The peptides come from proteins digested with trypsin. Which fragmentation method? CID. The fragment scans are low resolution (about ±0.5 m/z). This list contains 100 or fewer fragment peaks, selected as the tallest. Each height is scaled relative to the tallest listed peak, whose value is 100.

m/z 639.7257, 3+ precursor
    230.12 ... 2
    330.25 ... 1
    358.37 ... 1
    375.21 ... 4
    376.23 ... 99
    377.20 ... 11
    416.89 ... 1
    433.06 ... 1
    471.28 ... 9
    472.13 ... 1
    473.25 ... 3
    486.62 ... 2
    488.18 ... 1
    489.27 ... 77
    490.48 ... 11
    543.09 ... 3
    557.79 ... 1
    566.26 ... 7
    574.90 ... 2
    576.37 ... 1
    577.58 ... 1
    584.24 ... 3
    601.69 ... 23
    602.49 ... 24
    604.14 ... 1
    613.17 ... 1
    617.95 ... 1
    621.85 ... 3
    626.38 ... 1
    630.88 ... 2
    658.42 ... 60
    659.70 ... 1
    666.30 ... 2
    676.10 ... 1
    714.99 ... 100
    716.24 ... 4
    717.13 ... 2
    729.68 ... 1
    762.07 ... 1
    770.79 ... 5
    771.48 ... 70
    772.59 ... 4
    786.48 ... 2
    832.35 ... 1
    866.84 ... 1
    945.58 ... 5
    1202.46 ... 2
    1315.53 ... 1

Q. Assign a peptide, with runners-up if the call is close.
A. (tmt)-PYVENIWALLLK(tmt)
Estimated probability: 0.99

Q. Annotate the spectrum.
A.
- 376.23: y1
- 377.20: y1 isotope
- 471.28: y2-18
- 472.13: y2-18 isotope
- 489.27: y2
- 566.26: b7^2+
- 601.69: b8^2+
- 602.49: y3
- 658.42: b9^2+
- 771.48: b11^2+
- 945.58: b6
- 1202.46: b8

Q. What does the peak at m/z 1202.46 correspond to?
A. At m/z 1202.46: b8, corresponding to the first 8 residues (PYVENIWA), charge 1+.

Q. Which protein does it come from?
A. Cullin-associated NEDD8-dissociated protein 1 (CAND1, Q86VP6), residues 927 to 938.

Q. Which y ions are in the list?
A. y1, y2 and y3.